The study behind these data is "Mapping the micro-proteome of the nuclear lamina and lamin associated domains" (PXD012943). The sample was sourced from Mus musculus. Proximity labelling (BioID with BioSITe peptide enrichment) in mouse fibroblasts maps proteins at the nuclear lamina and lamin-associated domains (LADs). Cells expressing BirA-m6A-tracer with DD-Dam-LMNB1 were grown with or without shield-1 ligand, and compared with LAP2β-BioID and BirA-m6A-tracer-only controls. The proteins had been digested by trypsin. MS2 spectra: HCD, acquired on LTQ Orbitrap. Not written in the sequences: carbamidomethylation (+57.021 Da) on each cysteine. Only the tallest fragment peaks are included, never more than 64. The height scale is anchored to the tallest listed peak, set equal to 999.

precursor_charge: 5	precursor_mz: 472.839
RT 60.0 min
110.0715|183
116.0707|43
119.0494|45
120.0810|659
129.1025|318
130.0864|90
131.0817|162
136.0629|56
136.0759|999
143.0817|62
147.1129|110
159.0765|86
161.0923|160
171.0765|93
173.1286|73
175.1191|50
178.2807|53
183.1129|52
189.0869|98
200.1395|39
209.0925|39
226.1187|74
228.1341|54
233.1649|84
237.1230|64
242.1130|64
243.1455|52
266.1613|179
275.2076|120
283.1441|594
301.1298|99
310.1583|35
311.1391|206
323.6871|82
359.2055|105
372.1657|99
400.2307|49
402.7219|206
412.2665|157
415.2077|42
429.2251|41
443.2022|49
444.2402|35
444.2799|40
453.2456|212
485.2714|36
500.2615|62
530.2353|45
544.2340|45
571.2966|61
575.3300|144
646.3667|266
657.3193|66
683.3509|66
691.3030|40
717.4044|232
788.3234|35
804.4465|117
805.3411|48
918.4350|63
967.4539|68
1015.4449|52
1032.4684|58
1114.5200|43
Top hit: YFLNKEGDFNNLTSAAYHKK
How sure: 0.99
Theoretical neutral mass: 2359.1597 Da
Source protein: Periodic tryptophan protein 2 homolog (Pwp2, Q8BU03)
Protein positions: 280-299
Species: Mus musculus
Precursor neutral mass: 2359.159 Da
Peak assignments:
110.0715 immonium H
120.0810 immonium F
129.1025 y1-H2O
130.0864 y1-NH3
131.0817 internal SA-CO
136.0759 immonium Y
143.0817 internal AA
147.1129 y1
159.0765 internal SA
161.0923 internal TS-CO
171.0765 internal TS-H2O
189.0869 internal TS
200.1395 internal LN-CO
228.1341 internal LN
243.1455 internal NK
266.1613 internal HK
275.2076 y2
283.1441 a2
301.1298 internal YH
311.1391 b2
323.6871 y5(2+)
359.2055 y6(2+)
372.1657 internal AYH
402.7219 y7(2+)
412.2665 y3
429.2251 internal YHK
443.2022 internal AAYH
444.2402 y8-H2O(2+)
453.2456 y8(2+)
485.2714 internal LNKE
500.2615 internal AYHK
575.3300 y4
646.3667 y5
717.4044 y6
967.4539 b8
1114.5200 b9